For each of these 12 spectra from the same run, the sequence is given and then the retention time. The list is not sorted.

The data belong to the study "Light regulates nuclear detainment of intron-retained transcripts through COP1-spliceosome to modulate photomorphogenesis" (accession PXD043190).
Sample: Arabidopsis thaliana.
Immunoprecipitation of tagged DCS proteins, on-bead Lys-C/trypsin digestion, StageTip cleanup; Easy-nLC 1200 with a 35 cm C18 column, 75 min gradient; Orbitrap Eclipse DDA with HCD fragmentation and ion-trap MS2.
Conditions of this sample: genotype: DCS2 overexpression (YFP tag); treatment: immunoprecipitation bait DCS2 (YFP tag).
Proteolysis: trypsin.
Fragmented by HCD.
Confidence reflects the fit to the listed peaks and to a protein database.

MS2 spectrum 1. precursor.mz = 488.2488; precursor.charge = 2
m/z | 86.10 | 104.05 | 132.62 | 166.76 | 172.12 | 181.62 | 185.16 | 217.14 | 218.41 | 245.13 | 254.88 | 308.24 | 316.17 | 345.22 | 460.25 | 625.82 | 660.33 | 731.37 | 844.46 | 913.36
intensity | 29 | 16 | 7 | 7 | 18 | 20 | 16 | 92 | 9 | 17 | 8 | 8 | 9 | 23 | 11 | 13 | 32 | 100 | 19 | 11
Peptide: MIAAEDIGR
Reliability: 99%
Also possible: nothing close
Assigned peaks: {"immonium L/I": 86.10, "immonium M": 104.05, "a(2)": 217.14, "b(2)": 245.13, "b(3)": 316.17, "y(3)": 345.22, "y(4)": 460.25, "y(6)": 660.33, "y(7)": 731.37, "y(8)": 844.46}
Retention time: 41.5 min

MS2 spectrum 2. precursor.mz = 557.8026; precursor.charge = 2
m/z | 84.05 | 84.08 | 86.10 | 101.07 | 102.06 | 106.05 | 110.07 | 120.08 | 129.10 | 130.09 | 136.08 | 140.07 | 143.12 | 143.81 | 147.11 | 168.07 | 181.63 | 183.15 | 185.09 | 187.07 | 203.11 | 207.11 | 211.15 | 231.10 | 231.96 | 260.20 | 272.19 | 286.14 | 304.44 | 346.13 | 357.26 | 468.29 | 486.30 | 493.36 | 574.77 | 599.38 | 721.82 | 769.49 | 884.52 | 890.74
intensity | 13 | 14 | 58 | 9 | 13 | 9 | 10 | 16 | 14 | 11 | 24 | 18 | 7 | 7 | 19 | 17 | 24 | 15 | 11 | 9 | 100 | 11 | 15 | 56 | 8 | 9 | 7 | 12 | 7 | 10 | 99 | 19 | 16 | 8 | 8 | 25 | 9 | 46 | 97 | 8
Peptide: TEDGLLEPLK
Reliability: 99%
Also possible: nothing close
Assigned peaks: {"immonium E-H2O": 84.05, "immonium K-NH3": 84.08, "immonium L/I": 86.10, "immonium E": 102.06, "y(1)-H2O": 129.10, "y(1)-NH3": 130.09, "y(1)": 147.11, "PL-CO internal": 183.15, "a(2)": 203.11, "PL internal": 211.15, "b(2)": 231.10, "y(2)": 260.20, "DGL internal": 286.14, "b(3)": 346.13, "y(3)": 357.26, "y(4)-H2O": 468.29, "y(4)": 486.30, "y(5)": 599.38, "y(7)": 769.49, "y(8)": 884.52}
Retention time: 65.0 min

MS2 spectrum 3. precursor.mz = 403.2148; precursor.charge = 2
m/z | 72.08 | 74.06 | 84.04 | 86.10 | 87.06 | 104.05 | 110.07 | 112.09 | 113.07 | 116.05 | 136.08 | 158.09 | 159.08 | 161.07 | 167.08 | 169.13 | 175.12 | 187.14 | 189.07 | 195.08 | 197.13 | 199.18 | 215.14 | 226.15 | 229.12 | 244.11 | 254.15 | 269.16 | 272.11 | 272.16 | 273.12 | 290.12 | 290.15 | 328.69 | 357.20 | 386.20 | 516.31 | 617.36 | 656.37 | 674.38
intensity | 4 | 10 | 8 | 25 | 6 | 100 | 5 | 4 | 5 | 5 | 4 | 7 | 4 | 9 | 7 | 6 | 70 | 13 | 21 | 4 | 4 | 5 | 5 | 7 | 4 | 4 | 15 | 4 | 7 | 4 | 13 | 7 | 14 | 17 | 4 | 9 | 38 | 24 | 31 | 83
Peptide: MGTLIDR
Reliability: 90%
Also possible: nothing close
Assigned peaks: {"immonium T": 74.06, "immonium L/I": 86.10, "immonium M": 104.05, "immonium R-NH3": 112.09, "y(1)-NH3": 158.09, "GT internal": 159.08, "a(2)": 161.07, "y(1)": 175.12, "TL-CO internal": 187.14, "b(2)": 189.07, "TL-H2O internal": 197.13, "TL internal": 215.14, "ID internal": 229.12, "GTL-H2O internal": 254.15, "b(3)-H2O": 272.11, "GTL internal": 272.16, "y(2)-NH3": 273.12, "b(3)": 290.12, "y(2)": 290.15, "y(6)-H2O++": 328.69, "y(3)-NH3": 386.20, "y(4)": 516.31, "y(5)": 617.36, "y(6)-H2O": 656.37, "y(6)": 674.38}
Retention time: 34.1 min

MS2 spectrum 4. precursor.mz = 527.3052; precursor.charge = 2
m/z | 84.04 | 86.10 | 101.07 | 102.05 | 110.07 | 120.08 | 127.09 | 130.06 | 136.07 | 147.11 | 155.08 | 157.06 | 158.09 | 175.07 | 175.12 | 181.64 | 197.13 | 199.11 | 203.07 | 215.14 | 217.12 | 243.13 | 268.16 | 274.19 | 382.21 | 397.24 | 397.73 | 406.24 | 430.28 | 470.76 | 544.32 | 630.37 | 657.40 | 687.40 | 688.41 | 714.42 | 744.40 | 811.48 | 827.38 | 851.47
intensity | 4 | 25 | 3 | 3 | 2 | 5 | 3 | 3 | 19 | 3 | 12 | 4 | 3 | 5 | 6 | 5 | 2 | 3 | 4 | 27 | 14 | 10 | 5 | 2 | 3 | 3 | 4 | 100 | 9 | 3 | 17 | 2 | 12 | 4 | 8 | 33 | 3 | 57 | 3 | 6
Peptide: LEPGLNGVVR
Reliability: 99%
Also possible: nothing close
Assigned peaks: {"immonium E-H2O": 84.04, "immonium L/I": 86.10, "immonium E": 102.05, "PG-CO internal": 127.09, "PG internal": 155.08, "y(1)-NH3": 158.09, "y(1)": 175.12, "a(2)": 215.14, "b(2)": 243.13, "PGL internal": 268.16, "y(2)": 274.19, "PGLN internal": 382.21, "y(8)-NH3++": 397.73, "y(8)++": 406.24, "y(4)": 430.28, "y(9)++": 470.76, "y(5)": 544.32, "y(6)": 657.40, "y(7)": 714.42, "y(8)": 811.48}
Retention time: 52.6 min

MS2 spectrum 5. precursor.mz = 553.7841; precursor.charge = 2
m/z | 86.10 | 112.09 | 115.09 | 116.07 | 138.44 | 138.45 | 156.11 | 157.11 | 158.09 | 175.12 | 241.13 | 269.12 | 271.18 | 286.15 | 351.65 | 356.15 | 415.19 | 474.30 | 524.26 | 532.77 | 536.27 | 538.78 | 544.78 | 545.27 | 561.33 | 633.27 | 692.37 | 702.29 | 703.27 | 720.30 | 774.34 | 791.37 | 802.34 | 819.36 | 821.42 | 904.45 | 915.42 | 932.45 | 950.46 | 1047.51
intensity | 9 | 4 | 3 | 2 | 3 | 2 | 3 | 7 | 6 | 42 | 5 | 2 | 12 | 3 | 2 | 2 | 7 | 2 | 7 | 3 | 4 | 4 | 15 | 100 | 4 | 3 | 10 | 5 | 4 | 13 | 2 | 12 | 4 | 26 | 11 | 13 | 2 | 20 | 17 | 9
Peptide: REEMSSVLR
Reliability: 99%
Also possible: nothing close
Assigned peaks: {"immonium L/I": 86.10, "immonium R-NH3": 112.09, "y(1)-H2O": 157.11, "y(1)-NH3": 158.09, "y(1)": 175.12, "b(2)-NH3": 269.12, "y(2)-NH3": 271.18, "b(2)": 286.15, "b(6)-H2O++": 351.65, "b(3)": 415.19, "y(4)": 474.30, "prec-H2O++": 544.78, "prec-NH3++": 545.27, "y(5)": 561.33, "b(5)": 633.27, "y(6)": 692.37, "b(6)-H2O": 702.29, "b(6)-NH3": 703.27, "b(6)": 720.30, "a(7)": 791.37, "b(7)-NH3": 802.34, "b(7)": 819.36, "y(7)": 821.42, "a(8)": 904.45, "b(8)-NH3": 915.42, "b(8)": 932.45, "y(8)": 950.46}
Retention time: 27.5 min

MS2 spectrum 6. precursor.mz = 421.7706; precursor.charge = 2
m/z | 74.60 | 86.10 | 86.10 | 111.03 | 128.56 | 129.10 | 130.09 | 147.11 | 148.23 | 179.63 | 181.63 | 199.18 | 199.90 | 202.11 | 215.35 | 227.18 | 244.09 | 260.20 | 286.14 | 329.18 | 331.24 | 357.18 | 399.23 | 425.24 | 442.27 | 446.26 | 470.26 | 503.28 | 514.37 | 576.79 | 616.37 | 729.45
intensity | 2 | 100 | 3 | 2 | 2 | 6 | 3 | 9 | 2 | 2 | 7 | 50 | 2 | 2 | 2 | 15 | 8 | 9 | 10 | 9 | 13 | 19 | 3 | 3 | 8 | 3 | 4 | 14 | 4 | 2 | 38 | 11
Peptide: LLLGDALK
Reliability: 99%
Also possible: nothing close
Assigned peaks: {"immonium L/I": 86.10, "y(1)-H2O": 129.10, "y(1)-NH3": 130.09, "y(1)": 147.11, "a(2)": 199.18, "b(2)": 227.18, "GDA internal": 244.09, "y(2)": 260.20, "LGD internal": 286.14, "y(3)": 331.24, "LGDA internal": 357.18, "LLGD internal": 399.23, "y(4)": 446.26, "y(5)": 503.28, "y(6)": 616.37, "y(7)": 729.45}
Retention time: 68.6 min

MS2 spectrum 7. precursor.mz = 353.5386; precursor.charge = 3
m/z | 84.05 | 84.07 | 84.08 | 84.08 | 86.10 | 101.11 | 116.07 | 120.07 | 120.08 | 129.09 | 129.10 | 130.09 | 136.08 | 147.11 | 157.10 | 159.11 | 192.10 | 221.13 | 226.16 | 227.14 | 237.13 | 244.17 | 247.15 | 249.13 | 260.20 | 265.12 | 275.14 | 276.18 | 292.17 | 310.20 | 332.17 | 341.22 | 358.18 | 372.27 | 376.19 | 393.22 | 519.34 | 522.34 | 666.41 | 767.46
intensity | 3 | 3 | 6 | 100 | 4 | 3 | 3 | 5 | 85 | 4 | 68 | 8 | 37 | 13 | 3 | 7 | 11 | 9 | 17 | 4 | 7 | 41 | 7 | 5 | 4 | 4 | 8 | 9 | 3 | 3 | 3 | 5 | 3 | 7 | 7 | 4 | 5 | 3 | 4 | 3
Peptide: KYTFFKPK
Reliability: 99%
Also possible: nothing close
Assigned peaks: {"immonium K-NH3": 84.08, "a(1)": 101.11, "immonium F": 120.08, "y(1)-H2O": 129.10, "y(1)-NH3": 130.09, "immonium Y": 136.08, "y(1)": 147.11, "TF-CO internal": 221.13, "y(2)-H2O": 226.16, "y(2)-NH3": 227.14, "YT-CO internal": 237.13, "y(2)": 244.17, "TF internal": 249.13, "YT internal": 265.12, "b(2)-NH3": 275.14, "FK internal": 276.18, "b(2)": 292.17, "y(3)": 372.27, "b(3)-NH3": 376.19, "b(3)": 393.22, "y(4)": 519.34, "y(5)": 666.41, "y(6)": 767.46}
Retention time: 26.2 min

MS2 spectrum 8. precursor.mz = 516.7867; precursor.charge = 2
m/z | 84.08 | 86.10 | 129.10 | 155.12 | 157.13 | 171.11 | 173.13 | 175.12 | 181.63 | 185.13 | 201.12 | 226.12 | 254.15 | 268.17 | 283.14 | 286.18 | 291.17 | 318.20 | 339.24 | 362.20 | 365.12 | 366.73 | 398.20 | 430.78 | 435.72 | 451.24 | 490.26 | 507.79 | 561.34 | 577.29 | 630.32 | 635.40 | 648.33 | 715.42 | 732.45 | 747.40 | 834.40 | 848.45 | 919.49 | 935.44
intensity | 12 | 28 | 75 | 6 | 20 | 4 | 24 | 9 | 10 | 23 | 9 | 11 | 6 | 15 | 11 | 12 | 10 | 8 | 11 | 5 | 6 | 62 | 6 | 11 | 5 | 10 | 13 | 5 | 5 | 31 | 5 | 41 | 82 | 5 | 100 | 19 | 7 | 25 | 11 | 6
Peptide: LATVASGAASGK
Reliability: 99%
Also possible: nothing close
Assigned peaks: {"immonium K-NH3": 84.08, "immonium L/I": 86.10, "y(1)-H2O": 129.10, "a(2)": 157.13, "VA internal": 171.11, "TV-CO internal": 173.13, "b(2)": 185.13, "TV internal": 201.12, "b(3)-H2O": 268.17, "b(3)": 286.18, "y(3)": 291.17, "y(4)": 362.20, "y(11)-H2O++": 451.24, "y(6)": 490.26, "prec-H2O++": 507.79, "y(7)": 577.29, "y(8)-H2O": 630.32, "y(8)": 648.33, "y(9)": 747.40, "y(10)": 848.45, "y(11)": 919.49}
Retention time: 21.0 min

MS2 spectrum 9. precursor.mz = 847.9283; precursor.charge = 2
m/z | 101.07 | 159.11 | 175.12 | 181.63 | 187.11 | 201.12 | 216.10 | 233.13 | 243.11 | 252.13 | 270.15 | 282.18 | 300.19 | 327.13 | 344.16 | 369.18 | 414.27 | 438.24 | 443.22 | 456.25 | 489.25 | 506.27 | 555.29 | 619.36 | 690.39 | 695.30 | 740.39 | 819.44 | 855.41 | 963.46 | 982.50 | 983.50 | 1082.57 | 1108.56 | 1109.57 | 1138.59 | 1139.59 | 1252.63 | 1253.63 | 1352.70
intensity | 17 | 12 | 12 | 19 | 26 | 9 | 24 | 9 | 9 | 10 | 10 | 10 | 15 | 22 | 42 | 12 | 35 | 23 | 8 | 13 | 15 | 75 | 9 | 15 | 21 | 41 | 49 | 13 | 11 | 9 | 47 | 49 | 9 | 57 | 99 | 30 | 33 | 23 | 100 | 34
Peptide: TNQVNGVYEALPSFR
Reliability: 99%
Also possible: nothing close
Assigned peaks: {"immonium Q": 101.07, "y(1)": 175.12, "b(2)": 216.10, "ALP internal": 282.18, "b(3)-NH3": 327.13, "b(3)": 344.16, "b(4)": 443.22, "y(4)-NH3": 489.25, "y(4)": 506.27, "y(5)": 619.36, "y(6)": 690.39, "y(7)": 819.44, "y(8)": 982.50, "y(8) 13C": 983.50, "y(10)": 1138.59, "y(10) 13C": 1139.59, "y(11)": 1252.63}
Retention time: 86.4 min

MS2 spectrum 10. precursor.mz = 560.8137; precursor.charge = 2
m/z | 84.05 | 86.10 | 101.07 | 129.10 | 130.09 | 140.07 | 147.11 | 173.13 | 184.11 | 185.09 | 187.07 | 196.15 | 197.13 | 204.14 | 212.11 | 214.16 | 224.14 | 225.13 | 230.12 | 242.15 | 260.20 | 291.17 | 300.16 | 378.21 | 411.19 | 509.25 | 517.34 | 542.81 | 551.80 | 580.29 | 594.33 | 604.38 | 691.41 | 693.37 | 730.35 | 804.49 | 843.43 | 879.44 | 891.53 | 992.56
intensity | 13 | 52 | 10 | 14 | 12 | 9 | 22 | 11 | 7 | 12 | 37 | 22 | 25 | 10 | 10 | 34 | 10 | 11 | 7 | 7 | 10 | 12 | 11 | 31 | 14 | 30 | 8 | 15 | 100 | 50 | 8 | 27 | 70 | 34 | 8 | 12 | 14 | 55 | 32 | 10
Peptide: QTSLSSGSLIK
Reliability: 99%
Also possible: nothing close
Assigned peaks: {"immonium Q-NH3": 84.05, "immonium L/I": 86.10, "a(1)": 101.07, "y(1)-H2O": 129.10, "y(1)-NH3": 130.09, "y(1)": 147.11, "b(2)-H2O": 212.11, "b(2)": 230.12, "y(2)": 260.20, "y(5)": 517.34, "y(6)": 604.38, "y(7)": 691.41, "b(8)-H2O": 730.35, "y(8)": 804.49, "b(9)-H2O": 843.43, "y(9)": 891.53}
Probably co-isolated: QLGELAMSSGK [z=2] - y(2) 204.14, b(2) 242.15, y(3) 291.17, y(4) 378.21, y(5) 509.25, y(6) 580.29, y(7) 693.37, y(9) 879.44
Retention time: 43.0 min

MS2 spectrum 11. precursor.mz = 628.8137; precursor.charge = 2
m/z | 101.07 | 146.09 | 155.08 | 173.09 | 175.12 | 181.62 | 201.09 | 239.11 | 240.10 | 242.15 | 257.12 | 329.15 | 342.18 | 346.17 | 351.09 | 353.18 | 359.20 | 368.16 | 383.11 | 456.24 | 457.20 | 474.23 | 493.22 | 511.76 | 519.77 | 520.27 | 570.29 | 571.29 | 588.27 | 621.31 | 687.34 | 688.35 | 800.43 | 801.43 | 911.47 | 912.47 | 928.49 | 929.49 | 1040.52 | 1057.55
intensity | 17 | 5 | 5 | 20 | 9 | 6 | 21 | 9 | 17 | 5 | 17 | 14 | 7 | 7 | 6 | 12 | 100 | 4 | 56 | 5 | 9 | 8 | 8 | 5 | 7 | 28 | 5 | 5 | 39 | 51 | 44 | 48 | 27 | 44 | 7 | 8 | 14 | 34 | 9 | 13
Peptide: AEQQLVNDPSR
Reliability: 99%
Also possible: nothing close
Assigned peaks: {"immonium Q": 101.07, "a(2)": 173.09, "y(1)": 175.12, "b(2)": 201.09, "QL internal": 242.15, "QQ internal": 257.12, "b(3)": 329.15, "y(3)-NH3": 342.18, "y(3)": 359.20, "b(4)": 457.20, "y(4)": 474.23, "y(9)-H2O++": 519.77, "b(5)": 570.29, "y(5)": 588.27, "y(6)": 687.34, "y(7)": 800.43, "y(8)": 928.49}
Retention time: 26.0 min

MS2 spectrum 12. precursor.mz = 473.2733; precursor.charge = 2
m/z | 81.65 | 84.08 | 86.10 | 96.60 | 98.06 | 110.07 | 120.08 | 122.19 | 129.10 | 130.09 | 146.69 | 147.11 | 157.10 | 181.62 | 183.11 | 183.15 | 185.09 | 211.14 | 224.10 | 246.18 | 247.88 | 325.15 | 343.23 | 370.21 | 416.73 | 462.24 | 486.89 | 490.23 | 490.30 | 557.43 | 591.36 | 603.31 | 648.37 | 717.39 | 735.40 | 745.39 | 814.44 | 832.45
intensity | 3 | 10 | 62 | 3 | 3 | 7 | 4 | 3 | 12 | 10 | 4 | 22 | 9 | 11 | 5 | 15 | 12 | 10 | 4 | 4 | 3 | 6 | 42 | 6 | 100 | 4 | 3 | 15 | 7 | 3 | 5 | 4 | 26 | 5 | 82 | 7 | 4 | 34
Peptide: LPSGTFPVK
Reliability: 99%
Also possible: nothing close
Assigned peaks: {"immonium K-NH3": 84.08, "immonium L/I": 86.10, "immonium F": 120.08, "y(1)-H2O": 129.10, "y(1)-NH3": 130.09, "y(1)": 147.11, "PS-CO internal": 157.10, "a(2)": 183.15, "PS internal": 185.09, "b(2)": 211.14, "y(2)": 246.18, "y(3)": 343.23, "y(8)++": 416.73, "PSGTF internal": 490.23, "y(4)": 490.30, "y(5)": 591.36, "b(6)": 603.31, "y(6)": 648.37, "y(7)-H2O": 717.39, "y(7)": 735.40, "y(8)": 832.45}
Retention time: 51.2 min